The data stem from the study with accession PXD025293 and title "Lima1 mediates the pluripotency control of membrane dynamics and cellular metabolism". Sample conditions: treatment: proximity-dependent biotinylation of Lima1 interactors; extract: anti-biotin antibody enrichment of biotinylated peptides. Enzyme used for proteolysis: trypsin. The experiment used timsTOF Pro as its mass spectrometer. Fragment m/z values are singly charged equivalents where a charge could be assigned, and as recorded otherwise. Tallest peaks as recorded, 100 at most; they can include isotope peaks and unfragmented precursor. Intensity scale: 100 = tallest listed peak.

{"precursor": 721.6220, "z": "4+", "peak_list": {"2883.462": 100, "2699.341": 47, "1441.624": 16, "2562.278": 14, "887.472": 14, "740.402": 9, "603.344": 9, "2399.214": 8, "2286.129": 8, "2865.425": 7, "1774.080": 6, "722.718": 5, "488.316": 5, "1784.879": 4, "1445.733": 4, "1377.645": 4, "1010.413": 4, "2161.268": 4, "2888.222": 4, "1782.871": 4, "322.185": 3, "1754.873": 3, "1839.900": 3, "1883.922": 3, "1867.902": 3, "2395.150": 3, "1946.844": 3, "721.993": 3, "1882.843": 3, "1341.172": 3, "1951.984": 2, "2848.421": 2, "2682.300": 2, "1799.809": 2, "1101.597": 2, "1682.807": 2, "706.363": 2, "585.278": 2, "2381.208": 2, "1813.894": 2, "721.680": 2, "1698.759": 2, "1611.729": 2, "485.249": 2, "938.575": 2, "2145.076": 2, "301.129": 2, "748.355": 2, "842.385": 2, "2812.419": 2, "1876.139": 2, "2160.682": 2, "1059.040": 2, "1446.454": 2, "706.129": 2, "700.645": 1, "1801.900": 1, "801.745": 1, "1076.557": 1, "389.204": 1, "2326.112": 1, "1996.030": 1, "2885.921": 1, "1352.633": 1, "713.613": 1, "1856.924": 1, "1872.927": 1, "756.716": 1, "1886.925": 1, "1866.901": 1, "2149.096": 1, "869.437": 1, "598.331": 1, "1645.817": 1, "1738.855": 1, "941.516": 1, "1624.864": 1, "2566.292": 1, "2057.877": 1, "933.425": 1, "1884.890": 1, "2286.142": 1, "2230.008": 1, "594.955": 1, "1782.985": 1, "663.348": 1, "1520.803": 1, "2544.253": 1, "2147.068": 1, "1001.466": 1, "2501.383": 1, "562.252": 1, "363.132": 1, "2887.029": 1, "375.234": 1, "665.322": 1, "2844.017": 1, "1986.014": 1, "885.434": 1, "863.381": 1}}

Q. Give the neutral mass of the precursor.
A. The value is 2882.459 Da, the product of (m/z − 1.00728) and 4.

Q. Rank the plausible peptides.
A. AIHYLHYIERYEGHTIFHDISLR
Confidence: confident

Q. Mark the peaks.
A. 2883.462: prec; 2699.341: y21; 2562.278: y20; 887.472: y7; 740.402: y6; 603.344: y5; 2399.214: y19; 488.316: y4; 1782.871: b14; 322.185: b3; 1754.873: a14; 1883.922: b15; 1341.172: y21-H2O++; 2682.300: y21-NH3; 1101.597: y9; 2381.208: y19-H2O; 485.249: b4; 2812.419: y22; 1872.927: y15; 1866.901: b15-NH3; 2149.096: y17; 598.331: b5; 1645.817: b13; 2286.142: y18; 594.955: b14+++; 2544.253: y20-H2O; 375.234: y3; 1986.014: y16

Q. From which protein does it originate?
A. Small ribosomal subunit protein uS5m (Mrps5, Q99N87), residues 277 to 299.

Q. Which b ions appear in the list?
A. b3, b4, b5, b13, b14 and b15.

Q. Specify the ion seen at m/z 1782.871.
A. m/z 1782.871 is b14: the first 14 residues (AIHYLHYIERYEGH), charge 1+.

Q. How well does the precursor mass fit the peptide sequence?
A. The theoretical m/z is 721.6227, which gives an error of -0.9 ppm.